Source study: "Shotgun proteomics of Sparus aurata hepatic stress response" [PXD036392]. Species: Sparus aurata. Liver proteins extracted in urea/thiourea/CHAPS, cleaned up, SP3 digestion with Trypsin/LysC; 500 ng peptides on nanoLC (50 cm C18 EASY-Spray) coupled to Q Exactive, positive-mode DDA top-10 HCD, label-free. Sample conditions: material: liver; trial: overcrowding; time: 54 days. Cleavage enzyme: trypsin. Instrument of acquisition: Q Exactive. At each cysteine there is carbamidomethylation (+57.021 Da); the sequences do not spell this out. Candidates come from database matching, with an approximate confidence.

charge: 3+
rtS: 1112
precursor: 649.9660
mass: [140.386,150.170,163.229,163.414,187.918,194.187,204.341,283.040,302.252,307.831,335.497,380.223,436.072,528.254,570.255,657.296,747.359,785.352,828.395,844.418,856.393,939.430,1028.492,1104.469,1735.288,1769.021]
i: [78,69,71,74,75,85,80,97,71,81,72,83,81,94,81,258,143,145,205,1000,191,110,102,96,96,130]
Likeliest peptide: ERNQEQATM(ox)PDNTAAQK
ID confidence: probable, 90%
PTMs: oxidation on M9; Monoisotopic mass: 1946.8752 Da; Precursor error: +0.5 ppm; Explained intensity: 63%; Backbone bonds with an ion: 6 of 16; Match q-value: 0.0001; Source protein: Myosin, heavy chain 11a, smooth muscle (MYH11, A0A671WNR2); Position in protein: 357-373; Taxon: Sparus aurata; Neutral mass: 1946.876 Da; Residues whose order the peaks leave open: E1-Q4, T8-M9, D11-K17
Assigned peaks: 528.254 is b4; 570.255 is internal-PDNTAA; 657.296 is b5; 747.359 is y7; 785.352 is b6; 828.395 is a7; 844.418 is y8; 856.393 is b7; 939.430 is b8-H2O; 1104.469 is b9